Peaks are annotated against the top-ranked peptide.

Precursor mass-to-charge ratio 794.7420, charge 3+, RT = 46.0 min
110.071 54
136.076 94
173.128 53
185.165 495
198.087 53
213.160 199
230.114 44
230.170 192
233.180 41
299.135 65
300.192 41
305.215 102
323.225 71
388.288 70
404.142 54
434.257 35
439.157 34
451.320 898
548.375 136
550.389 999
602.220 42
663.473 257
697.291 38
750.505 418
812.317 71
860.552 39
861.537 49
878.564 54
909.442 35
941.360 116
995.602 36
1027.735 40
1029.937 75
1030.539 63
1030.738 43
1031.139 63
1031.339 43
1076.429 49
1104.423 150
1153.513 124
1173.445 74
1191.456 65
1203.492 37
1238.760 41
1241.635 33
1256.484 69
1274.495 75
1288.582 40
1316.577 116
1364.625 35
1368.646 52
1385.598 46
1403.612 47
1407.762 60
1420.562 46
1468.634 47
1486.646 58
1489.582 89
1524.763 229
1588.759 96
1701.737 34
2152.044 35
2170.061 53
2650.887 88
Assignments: 451.320 is y1, 550.389 is y2, 663.473 is y3, 750.505 is y4, 878.564 is y5, 2170.061 is y17, 213.160 is b2, 300.192 is b3, 909.442 is b9, 1153.513 is b11, 1316.577 is b12, 1403.612 is b13, 860.552 is y5-18, 861.537 is y5-17, 2152.044 is y17-18, 1385.598 is b13-18, 1486.646 is b14-18, 1701.737 is b16-18, 185.165 is a2, 1288.582 is a12, 230.114 is TQ internal, 404.142 is SSND internal, 439.157 is GHDE internal, 110.071 is immonium H, 136.076 is immonium Y, 305.215 is tag ion
Sequences that fit:
1. IVSSNDVGHDEYSTQSLVK(+304.21)	confident, 99%
Modifications: a TMTpro tag on K19
Elemental formula: C96[13C]7H165N25[15N]2O37
Calculated monoisotopic mass: 2381.2035 Da
Precursor mass error: +0.3 ppm
Intensity explained: 62%
Bond coverage: 11 of 18
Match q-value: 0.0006
From protein: Spectrin beta chain (Sptbn1, A6JQC5)
Order taken from the database: I1-V2, S4-H9, D10-E11

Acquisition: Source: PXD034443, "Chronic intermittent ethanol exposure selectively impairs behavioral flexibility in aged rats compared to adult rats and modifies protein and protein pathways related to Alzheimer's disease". The sample comes from Rattus norvegicus. Sample conditions: material: hippocampus; time: young adult (8 weeks old at start); tmt mix: ethanol gavage and water gavage rats; fraction: 14. Protease: trypsin. Recorded on Q Exactive HF.